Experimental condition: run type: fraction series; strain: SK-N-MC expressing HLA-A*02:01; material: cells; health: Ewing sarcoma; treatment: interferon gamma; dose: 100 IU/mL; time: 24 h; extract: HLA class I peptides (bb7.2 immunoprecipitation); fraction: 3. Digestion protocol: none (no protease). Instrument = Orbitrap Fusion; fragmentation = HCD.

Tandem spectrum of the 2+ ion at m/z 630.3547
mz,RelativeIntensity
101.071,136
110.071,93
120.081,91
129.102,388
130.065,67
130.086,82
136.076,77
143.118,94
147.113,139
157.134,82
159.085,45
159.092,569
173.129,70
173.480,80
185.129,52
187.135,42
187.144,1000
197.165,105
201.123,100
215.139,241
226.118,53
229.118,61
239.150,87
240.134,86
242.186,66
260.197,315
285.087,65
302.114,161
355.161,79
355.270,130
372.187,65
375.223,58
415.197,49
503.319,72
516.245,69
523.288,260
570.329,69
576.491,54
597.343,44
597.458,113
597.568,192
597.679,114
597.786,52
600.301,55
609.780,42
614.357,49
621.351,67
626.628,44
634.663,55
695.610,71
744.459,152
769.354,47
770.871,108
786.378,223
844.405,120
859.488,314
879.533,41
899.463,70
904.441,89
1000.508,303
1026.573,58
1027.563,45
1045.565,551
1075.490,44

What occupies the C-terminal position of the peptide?
The residue is lysine (K).

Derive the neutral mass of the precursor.
The calculation (m/z − 1.00728) × 2 returns 1258.695 Da.

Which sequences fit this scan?
TLWDIQKDLK
Reliability: very strong

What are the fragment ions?
101.071 → Q immonium
129.102 → y1-H2O
130.086 → y1-NH3
147.113 → y1
159.092 → W immonium
187.144 → a2
201.123 → int DI-CO
215.139 → b2
229.118 → int DI
242.186 → y2-H2O
260.197 → y2
302.114 → int WD
372.187 → int QKD
375.223 → y3
415.197 → int LWD
503.319 → y4
516.245 → b4
523.288 → y8++
621.351 → precursor-H2O++
744.459 → y6
859.488 → y7
1000.508 → b8
1027.563 → y8-H2O
1045.565 → y8

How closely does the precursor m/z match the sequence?
Theory gives m/z 630.3533; the error is then +2.1 ppm.